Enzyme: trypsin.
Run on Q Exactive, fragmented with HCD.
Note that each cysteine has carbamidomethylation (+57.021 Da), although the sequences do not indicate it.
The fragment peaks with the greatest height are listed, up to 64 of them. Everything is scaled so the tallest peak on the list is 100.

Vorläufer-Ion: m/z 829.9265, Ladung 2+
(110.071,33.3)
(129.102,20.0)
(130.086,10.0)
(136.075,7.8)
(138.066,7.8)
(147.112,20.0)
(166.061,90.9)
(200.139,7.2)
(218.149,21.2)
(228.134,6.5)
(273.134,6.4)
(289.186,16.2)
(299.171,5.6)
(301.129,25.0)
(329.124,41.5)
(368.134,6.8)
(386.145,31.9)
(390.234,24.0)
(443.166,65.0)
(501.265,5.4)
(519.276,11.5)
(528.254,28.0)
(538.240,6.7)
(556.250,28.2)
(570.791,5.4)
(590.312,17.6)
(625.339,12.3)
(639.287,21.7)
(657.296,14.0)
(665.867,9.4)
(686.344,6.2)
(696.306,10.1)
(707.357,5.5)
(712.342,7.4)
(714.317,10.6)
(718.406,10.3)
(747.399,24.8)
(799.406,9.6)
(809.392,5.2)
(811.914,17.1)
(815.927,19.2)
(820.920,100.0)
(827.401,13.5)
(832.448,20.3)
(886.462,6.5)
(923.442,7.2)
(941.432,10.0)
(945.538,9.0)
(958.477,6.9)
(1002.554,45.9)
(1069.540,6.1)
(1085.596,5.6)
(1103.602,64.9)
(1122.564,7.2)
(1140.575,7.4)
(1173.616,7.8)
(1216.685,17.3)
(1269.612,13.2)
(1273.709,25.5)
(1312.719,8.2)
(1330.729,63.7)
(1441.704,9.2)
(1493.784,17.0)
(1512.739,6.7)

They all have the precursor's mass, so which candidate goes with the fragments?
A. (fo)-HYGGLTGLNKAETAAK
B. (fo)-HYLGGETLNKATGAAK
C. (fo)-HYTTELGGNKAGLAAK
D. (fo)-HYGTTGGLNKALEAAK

A, which is (fo)-HYGGLTGLNKAETAAK. Ion matches (b and y): 31 for A, 13 for B, 11 for C and 13 for D.

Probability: 0.85
Explained peaks:
H immonium: 110.071
y1-H2O: 129.102
y1-NH3: 130.086
Y immonium: 136.075
a1: 138.066
y1: 147.112
b1: 166.061
y2-H2O: 200.139
y2: 218.149
int. LN: 228.134
y3: 289.186
a2: 301.129
b2: 329.124
b3-H2O: 368.134
b3: 386.145
y4: 390.234
b4: 443.166
y5-H2O: 501.265
y5: 519.276
a5: 528.254
b5-H2O: 538.240
b5: 556.250
b11 2+: 570.791
y6: 590.312
b6-H2O: 639.287
b6: 657.296
y14 2+: 665.867
b7-H2O: 696.306
b7: 714.317
y7: 718.406
y15 2+: 747.399
a8: 799.406
b8-H2O: 809.392
precursor-H2O 2+: 820.920
b8: 827.401
y8: 832.448
b9-H2O: 923.442
y9: 945.538
y10: 1002.554
b10: 1069.540
y11-H2O: 1085.596
y11: 1103.602
b11-H2O: 1122.564
b11: 1140.575
y12: 1216.685
b12: 1269.612
y13: 1273.709
y14-H2O: 1312.719
y14: 1330.729
b14: 1441.704
y15: 1493.784
b15: 1512.739